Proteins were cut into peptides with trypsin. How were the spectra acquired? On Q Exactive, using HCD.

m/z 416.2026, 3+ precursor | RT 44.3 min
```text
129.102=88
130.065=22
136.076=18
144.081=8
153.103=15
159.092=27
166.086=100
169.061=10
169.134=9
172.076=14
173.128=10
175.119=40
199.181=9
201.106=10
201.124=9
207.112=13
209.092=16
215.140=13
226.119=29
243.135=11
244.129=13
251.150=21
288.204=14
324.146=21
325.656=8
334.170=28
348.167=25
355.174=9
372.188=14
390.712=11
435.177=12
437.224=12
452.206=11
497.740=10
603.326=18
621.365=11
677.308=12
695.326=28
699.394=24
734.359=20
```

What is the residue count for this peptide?
Residue count: 10.

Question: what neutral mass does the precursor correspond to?
Applying (m/z − 1.00728) × 3 yields 1245.586 Da.

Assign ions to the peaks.
166.086 = y1 +F, 244.129 = b2 +DK, 372.188 = b3 +Q, 695.326 = b5 +WH, 348.167 = b5(2+), 497.740 = b8(2+) +LEG, 226.119 = b2-H2O, 452.206 = internal-QWH, 159.092 = immonium W

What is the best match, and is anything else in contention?
DKQWHLEGSF, confident, 99%

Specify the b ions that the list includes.
b2, b3, b5 and b8.

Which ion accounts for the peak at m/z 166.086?
The identity of the m/z 166.086 peak is y1: the last residue (F), charge 1+.